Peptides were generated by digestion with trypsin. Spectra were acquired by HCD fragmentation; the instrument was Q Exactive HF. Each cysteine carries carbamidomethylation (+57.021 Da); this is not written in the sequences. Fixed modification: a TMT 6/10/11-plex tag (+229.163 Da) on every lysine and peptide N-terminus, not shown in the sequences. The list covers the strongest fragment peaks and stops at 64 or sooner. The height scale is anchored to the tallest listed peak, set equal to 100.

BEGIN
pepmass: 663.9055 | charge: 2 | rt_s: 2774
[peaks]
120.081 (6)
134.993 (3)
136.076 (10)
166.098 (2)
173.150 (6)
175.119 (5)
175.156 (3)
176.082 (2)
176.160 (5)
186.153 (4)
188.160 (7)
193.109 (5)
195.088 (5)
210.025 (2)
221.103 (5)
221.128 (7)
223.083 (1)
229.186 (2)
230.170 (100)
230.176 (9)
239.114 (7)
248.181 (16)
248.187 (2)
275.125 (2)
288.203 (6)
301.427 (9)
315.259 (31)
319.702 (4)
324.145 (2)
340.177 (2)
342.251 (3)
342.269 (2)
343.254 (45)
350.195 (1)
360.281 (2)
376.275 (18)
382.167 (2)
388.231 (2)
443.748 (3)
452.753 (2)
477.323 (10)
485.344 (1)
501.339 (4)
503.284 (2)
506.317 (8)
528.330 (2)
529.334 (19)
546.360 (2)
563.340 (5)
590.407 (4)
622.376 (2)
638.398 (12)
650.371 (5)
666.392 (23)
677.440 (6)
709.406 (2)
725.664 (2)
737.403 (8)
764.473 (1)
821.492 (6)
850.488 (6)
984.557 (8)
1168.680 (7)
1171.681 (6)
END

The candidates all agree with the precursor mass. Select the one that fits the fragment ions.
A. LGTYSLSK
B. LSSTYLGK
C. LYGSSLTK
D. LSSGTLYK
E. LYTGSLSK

Selected: C, LYGSSLTK. Match counts for b and y ions: 3 for A, 3 for B, 13 for C, 3 for D and 5 for E.

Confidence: very strong
Identified fragments:
y_1: 376.28
y_2: 477.32
y_3: 590.41
y_4: 677.44
y_5: 764.47
y_6: 821.49
y_7: 984.56
b_1: 343.25
b_2: 506.32
b_3: 563.34
b_4: 650.37
b_5: 737.40
b_6: 850.49
a_1: 315.26
a_4: 622.38
a_5: 709.41
Imm-Y: 136.08
intact tag: 230.17